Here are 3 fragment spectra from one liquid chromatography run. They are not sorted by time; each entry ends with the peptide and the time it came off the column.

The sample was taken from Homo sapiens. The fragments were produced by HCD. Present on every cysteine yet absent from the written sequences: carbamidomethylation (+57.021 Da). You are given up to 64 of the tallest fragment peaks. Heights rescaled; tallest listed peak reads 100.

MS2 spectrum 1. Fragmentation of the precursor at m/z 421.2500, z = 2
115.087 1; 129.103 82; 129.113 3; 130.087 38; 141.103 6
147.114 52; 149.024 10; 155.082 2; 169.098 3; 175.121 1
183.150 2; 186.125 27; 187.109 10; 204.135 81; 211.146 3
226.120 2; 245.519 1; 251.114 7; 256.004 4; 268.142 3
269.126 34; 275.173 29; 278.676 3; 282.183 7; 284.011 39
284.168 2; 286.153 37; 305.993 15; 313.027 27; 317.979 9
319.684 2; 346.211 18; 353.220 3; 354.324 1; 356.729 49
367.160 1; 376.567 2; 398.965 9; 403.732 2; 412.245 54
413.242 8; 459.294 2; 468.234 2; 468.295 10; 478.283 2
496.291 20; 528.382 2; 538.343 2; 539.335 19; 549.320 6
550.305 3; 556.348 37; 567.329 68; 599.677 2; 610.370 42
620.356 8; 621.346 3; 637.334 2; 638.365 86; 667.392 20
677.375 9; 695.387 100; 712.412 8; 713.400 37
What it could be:
1) ERPLAAGK 0.99
Peak annotations: 129.10: y1-H2O | 129.11: Imm-R | 130.09: y1-NH3 | 147.11: y1 | 183.15: int PL-CO | 186.13: y2-H2O | 187.11: y2-NH3 | 204.14: y2 | 211.15: int PL | 268.14: b2-H2O | 269.13: b2-NH3 | 275.17: y3 | 278.68: y6^2 | 282.18: int PLA | 284.17: b5^2 | 286.15: b2 | 319.68: b6^2 | 346.21: y4 | 353.22: int PLAA | 356.73: y7^2 | 412.25: precursor-H2O^2 | 459.29: y5 | 468.30: a4 | 478.28: b4-H2O | 496.29: b4 | 539.34: a5 | 549.32: b5-H2O | 550.31: b5-NH3 | 556.35: y6 | 567.33: b5 | 610.37: a6 | 620.36: b6-H2O | 638.37: b6 | 667.39: a7 | 677.38: b7-H2O | 695.39: b7
RT: 29.7 min

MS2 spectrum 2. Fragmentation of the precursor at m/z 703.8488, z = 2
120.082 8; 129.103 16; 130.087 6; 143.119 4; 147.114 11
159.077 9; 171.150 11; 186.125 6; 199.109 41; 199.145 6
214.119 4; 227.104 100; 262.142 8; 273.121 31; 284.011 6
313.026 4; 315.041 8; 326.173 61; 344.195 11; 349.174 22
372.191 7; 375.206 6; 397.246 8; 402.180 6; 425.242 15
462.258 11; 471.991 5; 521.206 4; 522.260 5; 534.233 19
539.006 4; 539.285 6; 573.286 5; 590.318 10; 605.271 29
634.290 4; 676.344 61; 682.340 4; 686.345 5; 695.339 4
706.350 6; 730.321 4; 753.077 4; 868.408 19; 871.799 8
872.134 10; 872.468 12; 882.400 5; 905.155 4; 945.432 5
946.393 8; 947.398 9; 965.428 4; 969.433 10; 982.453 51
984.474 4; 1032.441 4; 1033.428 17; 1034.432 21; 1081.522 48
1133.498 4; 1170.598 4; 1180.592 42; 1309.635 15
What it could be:
1) PEVVNYDQISDK 0.99
Peak annotations: 129.10: y1-H2O | 130.09: y1-NH3 | 147.11: y1 | 171.15: int VV-CO | 186.13: int VN-CO | 199.11: a2 | 199.15: int VV | 214.12: int VN | 227.10: b2 | 262.14: y2 | 326.17: b3 | 349.17: y3 | 397.25: a4 | 425.24: b4 | 462.26: y4 | 521.21: int NYDQ | 522.26: b5-NH3 | 539.29: b5 | 573.29: y5-NH3 | 590.32: y5 | 695.34: precursor-NH3^2 | 868.41: y7 | 945.43: b8 | 965.43: y8-NH3 | 982.45: y8 | 1081.52: y9 | 1180.59: y10 | 1309.64: y11
RT: 40.6 min

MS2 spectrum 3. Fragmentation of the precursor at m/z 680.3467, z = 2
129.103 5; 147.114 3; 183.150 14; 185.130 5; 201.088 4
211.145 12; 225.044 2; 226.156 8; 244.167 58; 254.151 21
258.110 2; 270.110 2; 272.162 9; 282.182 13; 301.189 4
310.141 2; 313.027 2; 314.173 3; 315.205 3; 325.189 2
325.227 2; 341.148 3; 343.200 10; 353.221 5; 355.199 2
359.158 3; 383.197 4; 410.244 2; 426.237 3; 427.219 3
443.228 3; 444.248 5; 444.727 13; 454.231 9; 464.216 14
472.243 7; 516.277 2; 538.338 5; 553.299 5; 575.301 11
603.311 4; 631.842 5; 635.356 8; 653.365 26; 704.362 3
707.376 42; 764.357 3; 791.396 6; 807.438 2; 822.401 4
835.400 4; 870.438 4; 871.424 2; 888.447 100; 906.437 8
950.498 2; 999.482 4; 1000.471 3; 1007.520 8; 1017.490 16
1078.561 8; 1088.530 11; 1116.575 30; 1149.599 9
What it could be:
1) GTLAQ[Deamidated]PSTSSQGPK 0.99
Peak annotations: 129.10: y1-H2O | 147.11: y1 | 185.13: int LA | 201.09: int AQ[Deamidated] | 226.16: y2-H2O | 244.17: y2 | 254.15: b3-H2O | 272.16: b3 | 301.19: y3 | 314.17: int LAQ[Deamidated] | 315.21: a4 | 325.19: b4-H2O | 343.20: b4 | 444.25: a5 | 444.73: y9^2 | 454.23: b5-H2O | 472.24: b5 | 516.28: y5 | 603.31: y6 | 704.36: y7 | 791.40: y8 | 870.44: y9-H2O | 871.42: y9-NH3 | 888.45: y9 | 999.48: y10-H2O | 1000.47: y10-NH3 | 1017.49: y10 | 1088.53: y11
RT: 32.5 min